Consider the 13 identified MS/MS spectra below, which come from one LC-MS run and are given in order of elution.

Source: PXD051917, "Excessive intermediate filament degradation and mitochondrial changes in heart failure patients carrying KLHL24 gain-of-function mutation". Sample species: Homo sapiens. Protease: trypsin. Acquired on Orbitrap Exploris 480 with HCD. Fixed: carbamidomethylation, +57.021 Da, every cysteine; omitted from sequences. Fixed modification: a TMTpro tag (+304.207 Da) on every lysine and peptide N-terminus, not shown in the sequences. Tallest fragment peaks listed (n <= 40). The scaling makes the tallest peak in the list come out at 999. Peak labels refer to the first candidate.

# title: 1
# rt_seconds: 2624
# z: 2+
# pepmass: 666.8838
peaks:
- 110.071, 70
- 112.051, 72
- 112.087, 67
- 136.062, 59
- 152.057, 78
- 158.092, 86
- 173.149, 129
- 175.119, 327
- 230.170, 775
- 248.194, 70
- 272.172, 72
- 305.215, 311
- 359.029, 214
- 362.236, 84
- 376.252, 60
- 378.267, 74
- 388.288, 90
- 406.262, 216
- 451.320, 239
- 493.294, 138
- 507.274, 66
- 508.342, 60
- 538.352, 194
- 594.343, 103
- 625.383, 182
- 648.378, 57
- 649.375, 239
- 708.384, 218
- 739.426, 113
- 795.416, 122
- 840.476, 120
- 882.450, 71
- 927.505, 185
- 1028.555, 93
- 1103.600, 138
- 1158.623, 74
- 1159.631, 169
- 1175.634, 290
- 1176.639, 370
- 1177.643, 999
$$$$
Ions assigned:
y1	451.320
y2	538.352
y3	625.383
y4	739.426
y5	840.476
y6	927.505
b1	406.262
b2	493.294
b3	594.343
b4	708.384
b5	795.416
b6	882.450
a1	378.267
cleaved tag	305.215
Candidates:
#1 TSTNSSK | almost certain

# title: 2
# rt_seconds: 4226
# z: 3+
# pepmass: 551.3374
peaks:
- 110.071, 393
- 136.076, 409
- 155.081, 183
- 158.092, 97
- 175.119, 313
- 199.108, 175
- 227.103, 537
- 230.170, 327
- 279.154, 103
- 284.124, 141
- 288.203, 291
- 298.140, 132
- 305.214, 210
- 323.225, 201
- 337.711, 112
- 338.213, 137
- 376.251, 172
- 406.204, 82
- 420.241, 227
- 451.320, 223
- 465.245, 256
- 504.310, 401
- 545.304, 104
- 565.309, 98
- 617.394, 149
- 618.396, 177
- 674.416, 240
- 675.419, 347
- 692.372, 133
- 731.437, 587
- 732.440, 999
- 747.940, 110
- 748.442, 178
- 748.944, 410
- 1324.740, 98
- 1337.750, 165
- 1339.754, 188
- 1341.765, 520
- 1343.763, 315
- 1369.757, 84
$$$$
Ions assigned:
y1	175.119
y2	288.203
y4	545.304
y1-NH3	158.092
cleaved tag	305.214
Candidates:
#1 QKIEQELR | highly likely

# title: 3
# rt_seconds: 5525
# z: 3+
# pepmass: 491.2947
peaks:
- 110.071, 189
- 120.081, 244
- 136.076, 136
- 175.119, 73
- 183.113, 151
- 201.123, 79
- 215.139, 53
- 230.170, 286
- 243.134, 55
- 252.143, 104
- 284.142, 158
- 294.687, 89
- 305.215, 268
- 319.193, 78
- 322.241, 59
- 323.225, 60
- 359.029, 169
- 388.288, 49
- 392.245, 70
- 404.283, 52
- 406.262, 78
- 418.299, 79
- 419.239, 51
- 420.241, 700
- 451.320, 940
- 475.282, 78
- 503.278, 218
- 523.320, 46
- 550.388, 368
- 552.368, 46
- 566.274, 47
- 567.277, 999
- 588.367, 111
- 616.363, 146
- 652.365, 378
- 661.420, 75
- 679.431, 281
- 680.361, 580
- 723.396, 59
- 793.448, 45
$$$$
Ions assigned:
y1	451.320
y2	550.388
y3	679.431
b1	420.241
b2	567.277
b3	680.361
b4	793.448
y3-H2O	661.420
b2-CH4SO	503.278
b3-CH4SO	616.363
a1	392.245
a3	652.365
int(LE-CO)	215.139
int(LE)	243.134
cleaved tag	305.215
Candidates:
#1 DM(ox)LLEVK | almost certain

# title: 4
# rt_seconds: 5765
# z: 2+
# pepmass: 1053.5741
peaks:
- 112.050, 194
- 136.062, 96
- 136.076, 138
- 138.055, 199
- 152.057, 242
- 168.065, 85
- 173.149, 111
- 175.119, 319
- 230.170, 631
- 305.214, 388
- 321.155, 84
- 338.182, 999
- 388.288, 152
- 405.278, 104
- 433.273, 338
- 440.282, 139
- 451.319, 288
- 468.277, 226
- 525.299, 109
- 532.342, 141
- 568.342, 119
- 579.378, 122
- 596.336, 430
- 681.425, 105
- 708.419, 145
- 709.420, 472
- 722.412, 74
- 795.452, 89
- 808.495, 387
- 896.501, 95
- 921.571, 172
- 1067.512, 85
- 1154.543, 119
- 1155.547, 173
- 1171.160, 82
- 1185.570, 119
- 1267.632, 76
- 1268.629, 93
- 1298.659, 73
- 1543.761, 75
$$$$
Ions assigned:
y1	451.319
y2	579.378
y3	708.419
y4	795.452
y5	896.501
y7	1185.570
y8	1298.659
b1	468.277
b2	525.299
b3	596.336
b4	709.420
b5	808.495
b6	921.571
a1	440.282
a3	568.342
a4	681.425
imm. Y	136.076
cleaved tag	305.214
Candidates:
#1 YGALVICETSEQK | almost certain

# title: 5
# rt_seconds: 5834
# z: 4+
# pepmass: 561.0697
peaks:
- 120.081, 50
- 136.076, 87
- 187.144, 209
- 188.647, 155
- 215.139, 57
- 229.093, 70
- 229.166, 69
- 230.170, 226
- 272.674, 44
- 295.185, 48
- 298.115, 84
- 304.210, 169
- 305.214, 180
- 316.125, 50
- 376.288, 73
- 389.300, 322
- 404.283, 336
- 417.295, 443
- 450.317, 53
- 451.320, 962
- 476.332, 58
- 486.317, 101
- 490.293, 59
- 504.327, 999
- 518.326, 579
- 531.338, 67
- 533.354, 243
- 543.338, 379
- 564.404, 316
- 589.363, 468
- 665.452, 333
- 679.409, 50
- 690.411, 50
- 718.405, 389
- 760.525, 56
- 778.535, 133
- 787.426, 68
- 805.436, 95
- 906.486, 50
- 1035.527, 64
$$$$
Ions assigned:
y1	451.320
y2	564.404
y3	665.452
y4	778.535
b1	404.283
b2	518.326
b3	589.363
b4	718.405
b5	805.436
b6	906.486
b7	1035.527
y4-H2O	760.525
b5-H2O	787.426
a1	376.288
a4	690.411
int(LT-CO)	187.144
int(LT)	215.139
int(NN)	229.093
int(NNS-H2O)	298.115
int(NNS)	316.125
cleaved tag	305.214
Candidates:
#1 VNAESTENNSLLTIK | almost certain

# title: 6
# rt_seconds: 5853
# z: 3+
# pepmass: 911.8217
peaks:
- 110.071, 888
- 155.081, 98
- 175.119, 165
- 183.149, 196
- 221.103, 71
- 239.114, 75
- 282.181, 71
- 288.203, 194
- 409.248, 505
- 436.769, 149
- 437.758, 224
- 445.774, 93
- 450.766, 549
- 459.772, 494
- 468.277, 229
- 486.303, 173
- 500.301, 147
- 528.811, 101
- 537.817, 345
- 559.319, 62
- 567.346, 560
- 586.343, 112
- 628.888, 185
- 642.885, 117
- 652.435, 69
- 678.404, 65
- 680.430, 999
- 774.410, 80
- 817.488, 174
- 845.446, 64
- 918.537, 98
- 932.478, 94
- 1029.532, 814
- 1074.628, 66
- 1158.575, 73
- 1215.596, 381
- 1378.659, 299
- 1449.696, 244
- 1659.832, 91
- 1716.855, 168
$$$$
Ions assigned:
y1	175.119
y2	288.203
y5	559.319
y7	774.410
y8	845.446
y9	932.478
y10	1029.532
y11	1158.575
y12	1215.596
y13	1378.659
y14	1449.696
y16	1659.832
y17	1716.855
b1	468.277
b2	567.346
b3	680.430
b4	817.488
b4^2+	409.248
b5	918.537
b5^2+	459.772
b7	1074.628
b7^2+	537.817
b8^2+	586.343
b9^2+	642.885
b10^2+	678.404
b5-H2O^2+	450.766
b6-H2O^2+	500.301
b7-H2O^2+	528.811
a3	652.435
int(GP)	155.081
int(HT-H2O)	221.103
int(HT)	239.114
int(PIA)	282.181
imm. H	110.071
Candidates:
#1 YVIHTVGPIAYGEPSASQAAELR | almost certain

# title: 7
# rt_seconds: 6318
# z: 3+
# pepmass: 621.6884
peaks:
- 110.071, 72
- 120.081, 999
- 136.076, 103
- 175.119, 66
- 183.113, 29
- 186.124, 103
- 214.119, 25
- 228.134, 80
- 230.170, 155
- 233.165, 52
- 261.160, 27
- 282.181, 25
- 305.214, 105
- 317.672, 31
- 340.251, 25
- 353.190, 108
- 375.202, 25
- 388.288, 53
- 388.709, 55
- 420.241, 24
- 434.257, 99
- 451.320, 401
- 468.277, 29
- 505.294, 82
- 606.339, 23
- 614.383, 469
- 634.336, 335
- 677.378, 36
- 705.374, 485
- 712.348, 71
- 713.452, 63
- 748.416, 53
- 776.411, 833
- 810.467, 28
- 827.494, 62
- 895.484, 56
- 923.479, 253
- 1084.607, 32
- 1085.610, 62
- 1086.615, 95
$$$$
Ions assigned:
y1	451.320
y2	614.383
y3	713.452
y4	827.494
b1	434.257
b2	505.294
b3	634.336
b4	705.374
b5	776.411
b6	923.479
y4-NH3	810.467
a3	606.339
a4	677.378
a5	748.416
a6	895.484
int(NV-CO)	186.124
int(NV)	214.119
int(LN)	228.134
int(FL-CO)	233.165
int(FL)	261.160
int(FLN)	375.202
imm. F	120.081
imm. Y	136.076
cleaved tag	305.214
Candidates:
#1 EAEAAFLNVYK | almost certain

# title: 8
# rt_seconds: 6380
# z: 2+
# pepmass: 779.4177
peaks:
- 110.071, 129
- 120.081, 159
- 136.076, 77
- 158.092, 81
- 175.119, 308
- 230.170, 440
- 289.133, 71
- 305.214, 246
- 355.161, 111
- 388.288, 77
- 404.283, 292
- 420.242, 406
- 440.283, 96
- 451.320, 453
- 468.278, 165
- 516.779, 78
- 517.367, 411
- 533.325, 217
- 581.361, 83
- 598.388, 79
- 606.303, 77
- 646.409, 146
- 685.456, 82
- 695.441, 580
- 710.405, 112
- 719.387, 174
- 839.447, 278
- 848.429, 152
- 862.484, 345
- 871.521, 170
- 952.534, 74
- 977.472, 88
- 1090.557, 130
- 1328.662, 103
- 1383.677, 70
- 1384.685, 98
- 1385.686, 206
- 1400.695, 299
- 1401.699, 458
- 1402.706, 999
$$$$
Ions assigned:
y1	175.119
y5	606.303
y6	719.387
y7	848.429
y8	977.472
y9	1090.557
b1	468.278
b2	581.361
b3	710.405
b4	839.447
b5	952.534
y1-NH3	158.092
y2-NH3	289.133
a1	440.283
imm. Y	136.076
cleaved tag	305.214
Candidates:
#1 YLEEIATQMR | almost certain

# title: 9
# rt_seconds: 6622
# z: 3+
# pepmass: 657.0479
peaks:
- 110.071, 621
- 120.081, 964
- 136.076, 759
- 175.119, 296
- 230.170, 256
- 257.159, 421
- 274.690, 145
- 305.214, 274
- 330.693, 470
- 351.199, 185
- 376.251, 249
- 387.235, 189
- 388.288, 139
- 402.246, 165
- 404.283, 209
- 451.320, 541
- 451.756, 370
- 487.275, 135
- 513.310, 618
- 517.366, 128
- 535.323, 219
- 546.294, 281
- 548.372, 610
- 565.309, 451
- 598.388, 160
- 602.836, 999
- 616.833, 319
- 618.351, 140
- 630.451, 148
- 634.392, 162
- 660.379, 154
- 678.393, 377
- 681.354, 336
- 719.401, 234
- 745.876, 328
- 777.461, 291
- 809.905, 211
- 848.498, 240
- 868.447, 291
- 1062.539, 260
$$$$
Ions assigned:
y1	451.320
y2	548.372
y2^2+	274.690
b1	404.283
b4	719.401
b7	1062.539
y9-H2O^2+	660.379
imm. F	120.081
cleaved tag	305.214
Candidates:
#1 VNNSIDDVFLPK | highly likely

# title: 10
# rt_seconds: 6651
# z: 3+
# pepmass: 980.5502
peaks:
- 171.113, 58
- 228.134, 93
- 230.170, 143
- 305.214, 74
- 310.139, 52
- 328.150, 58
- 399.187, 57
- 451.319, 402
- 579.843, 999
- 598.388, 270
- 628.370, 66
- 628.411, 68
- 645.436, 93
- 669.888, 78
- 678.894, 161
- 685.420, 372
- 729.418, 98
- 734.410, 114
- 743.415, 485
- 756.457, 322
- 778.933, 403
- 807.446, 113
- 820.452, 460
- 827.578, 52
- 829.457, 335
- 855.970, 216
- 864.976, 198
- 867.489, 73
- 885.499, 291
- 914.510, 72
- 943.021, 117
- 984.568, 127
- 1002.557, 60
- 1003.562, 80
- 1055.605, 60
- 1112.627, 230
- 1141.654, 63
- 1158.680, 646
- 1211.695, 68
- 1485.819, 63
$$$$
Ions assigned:
y1	451.319
y2	598.388
y3	685.420
y4	756.457
y5	885.499
y6	984.568
y7	1055.605
y8	1112.627
y9	1211.695
b3	645.436
b8	1158.680
b8^2+	579.843
b9^2+	628.370
b10^2+	678.894
b11	1485.819
b11^2+	743.415
b12^2+	778.933
b13^2+	829.457
b14^2+	864.976
b15^2+	914.510
b16^2+	943.021
y5-H2O	867.489
b3-NH3	628.411
b8-NH3	1141.654
b10-H2O^2+	669.888
b11-H2O^2+	734.410
b13-H2O^2+	820.452
b14-H2O^2+	855.970
int(AV)	171.113
int(AVG)	228.134
int(PTE-H2O)	310.139
int(PTE)	328.150
int(PTEA)	399.187
cleaved tag	305.214
Candidates:
#1 RLAPITSDPTEATAVGAVEASFK | almost certain

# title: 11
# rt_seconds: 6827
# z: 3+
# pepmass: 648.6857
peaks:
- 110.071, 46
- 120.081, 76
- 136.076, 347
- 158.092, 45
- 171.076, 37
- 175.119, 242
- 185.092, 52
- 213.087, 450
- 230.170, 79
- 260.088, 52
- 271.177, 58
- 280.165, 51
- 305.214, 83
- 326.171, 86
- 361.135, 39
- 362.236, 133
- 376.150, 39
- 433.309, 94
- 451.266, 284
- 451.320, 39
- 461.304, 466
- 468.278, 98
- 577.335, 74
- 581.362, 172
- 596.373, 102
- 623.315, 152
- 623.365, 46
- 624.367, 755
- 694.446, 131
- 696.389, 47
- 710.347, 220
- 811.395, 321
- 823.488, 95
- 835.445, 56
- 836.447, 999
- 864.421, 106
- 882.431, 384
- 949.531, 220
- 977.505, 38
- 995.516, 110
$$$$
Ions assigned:
y1	175.119
y3	451.266
y5	623.315
y6	710.347
y7	811.395
y8	882.431
y9	995.516
b1	362.236
b2	461.304
b3	624.367
b5	836.447
b6	949.531
y1-NH3	158.092
y2-NH3	271.177
y8-H2O	864.421
y9-H2O	977.505
a2	433.309
a3	596.373
int(PD-CO)	185.092
int(PD)	213.087
int(SGD)	260.088
int(PDL)	326.171
int(TSGD)	361.135
int(YPD)	376.150
imm. Y	136.076
cleaved tag	305.214
Candidates:
#1 GVYPDLLATSGDYLR | almost certain

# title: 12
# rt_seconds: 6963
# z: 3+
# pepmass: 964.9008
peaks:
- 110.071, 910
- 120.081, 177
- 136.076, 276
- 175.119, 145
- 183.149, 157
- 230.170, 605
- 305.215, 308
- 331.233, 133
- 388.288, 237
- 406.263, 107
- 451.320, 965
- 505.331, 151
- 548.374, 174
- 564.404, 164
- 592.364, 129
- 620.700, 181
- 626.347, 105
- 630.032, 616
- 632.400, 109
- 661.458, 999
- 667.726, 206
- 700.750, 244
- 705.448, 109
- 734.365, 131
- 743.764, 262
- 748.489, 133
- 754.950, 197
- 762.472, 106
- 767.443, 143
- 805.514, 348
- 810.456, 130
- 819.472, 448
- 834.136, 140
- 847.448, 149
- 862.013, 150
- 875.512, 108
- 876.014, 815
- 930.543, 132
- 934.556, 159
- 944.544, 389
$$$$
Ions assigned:
y1	451.320
y2	548.374
y6^2+	632.400
b5	734.365
b6	847.448
cleaved tag	305.215
Candidates:
#1 DAGEGLLTVQILDPEGKPK | highly likely

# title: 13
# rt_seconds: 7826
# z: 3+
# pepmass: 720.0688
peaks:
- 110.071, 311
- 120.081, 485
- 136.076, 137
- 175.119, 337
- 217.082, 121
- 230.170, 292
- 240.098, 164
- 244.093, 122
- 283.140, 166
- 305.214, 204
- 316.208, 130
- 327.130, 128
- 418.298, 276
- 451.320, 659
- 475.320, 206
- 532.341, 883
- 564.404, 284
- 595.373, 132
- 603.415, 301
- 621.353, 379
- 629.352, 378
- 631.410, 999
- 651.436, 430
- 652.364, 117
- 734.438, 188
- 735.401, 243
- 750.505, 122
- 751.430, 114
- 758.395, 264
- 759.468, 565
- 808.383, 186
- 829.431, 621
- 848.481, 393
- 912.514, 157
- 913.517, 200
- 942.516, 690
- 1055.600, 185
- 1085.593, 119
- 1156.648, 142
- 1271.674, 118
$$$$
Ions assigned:
y1	175.119
y5	629.352
y6	758.395
y7	829.431
y8	942.516
y9	1055.600
y10	1156.648
y11	1271.674
b1	418.298
b2	475.320
b3	532.341
b4	631.410
b5	759.468
b8-H2O	1085.593
a4	603.415
int(DT)	217.082
int(QD)	244.093
imm. H	110.071
imm. F	120.081
cleaved tag	305.214
Candidates:
#1 IGGVQQDTILAEGLHFR | almost certain